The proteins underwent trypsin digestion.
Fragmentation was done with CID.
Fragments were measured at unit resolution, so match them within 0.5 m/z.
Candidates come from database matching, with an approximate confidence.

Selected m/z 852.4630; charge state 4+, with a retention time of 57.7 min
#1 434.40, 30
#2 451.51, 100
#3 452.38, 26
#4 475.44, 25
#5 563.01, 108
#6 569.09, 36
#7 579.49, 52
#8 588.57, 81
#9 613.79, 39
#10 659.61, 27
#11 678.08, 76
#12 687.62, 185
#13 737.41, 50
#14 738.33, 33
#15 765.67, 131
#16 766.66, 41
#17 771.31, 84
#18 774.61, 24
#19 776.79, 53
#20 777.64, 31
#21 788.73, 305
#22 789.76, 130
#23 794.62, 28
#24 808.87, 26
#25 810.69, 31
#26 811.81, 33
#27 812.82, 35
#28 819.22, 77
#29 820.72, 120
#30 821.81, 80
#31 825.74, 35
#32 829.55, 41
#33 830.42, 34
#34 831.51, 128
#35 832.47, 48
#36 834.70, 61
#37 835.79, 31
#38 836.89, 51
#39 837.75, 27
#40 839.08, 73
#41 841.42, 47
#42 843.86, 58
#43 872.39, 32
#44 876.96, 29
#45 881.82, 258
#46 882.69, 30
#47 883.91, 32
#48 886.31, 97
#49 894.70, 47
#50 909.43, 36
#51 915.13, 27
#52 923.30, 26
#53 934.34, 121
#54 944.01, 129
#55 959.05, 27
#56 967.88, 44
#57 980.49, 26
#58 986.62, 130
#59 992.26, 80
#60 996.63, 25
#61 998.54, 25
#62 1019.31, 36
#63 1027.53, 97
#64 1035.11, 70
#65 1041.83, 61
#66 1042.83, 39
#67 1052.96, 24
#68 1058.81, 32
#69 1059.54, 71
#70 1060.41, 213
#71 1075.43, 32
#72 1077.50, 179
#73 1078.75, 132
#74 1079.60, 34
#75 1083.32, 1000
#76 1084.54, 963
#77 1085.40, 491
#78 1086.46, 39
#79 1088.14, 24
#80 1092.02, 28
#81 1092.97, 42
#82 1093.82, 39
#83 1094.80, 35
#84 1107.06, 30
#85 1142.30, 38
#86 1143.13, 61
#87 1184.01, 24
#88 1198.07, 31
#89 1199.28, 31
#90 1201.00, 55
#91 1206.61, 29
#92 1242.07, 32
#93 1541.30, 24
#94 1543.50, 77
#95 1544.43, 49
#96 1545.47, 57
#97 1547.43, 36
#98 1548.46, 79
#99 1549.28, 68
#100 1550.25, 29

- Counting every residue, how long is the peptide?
  17 residues in total.

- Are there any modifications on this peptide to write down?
  Yes. On the peptide: a TMTpro tag on the N-terminus, a TMTpro tag on K2, a TMTpro tag on K12 and a TMTpro tag on K17.

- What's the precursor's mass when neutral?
  Applying (m/z − 1.00728) × 4 yields 3405.823 Da.

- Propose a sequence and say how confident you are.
  [+304.2071]-EK[+304.2071]EETEGETEYK[+304.2071]FEWQK[+304.2071]
P(correct): 0.99

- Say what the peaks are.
  m/z 881.82: b14^3+
m/z 765.67: y3
m/z 934.34: y9^2+
m/z 563.01: b4^2+
m/z 451.51: y1
m/z 1027.53: y11^2+
m/z 886.31: b10^2+
m/z 771.31: b8^2+
m/z 579.49: y2
m/z 766.66: y3 iso1
m/z 452.38: y1 iso1
m/z 998.54: y10^2+

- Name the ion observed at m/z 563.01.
  At m/z 563.01 the ion is b4^2+, which denotes the first 4 residues (EKEE), charge 2+.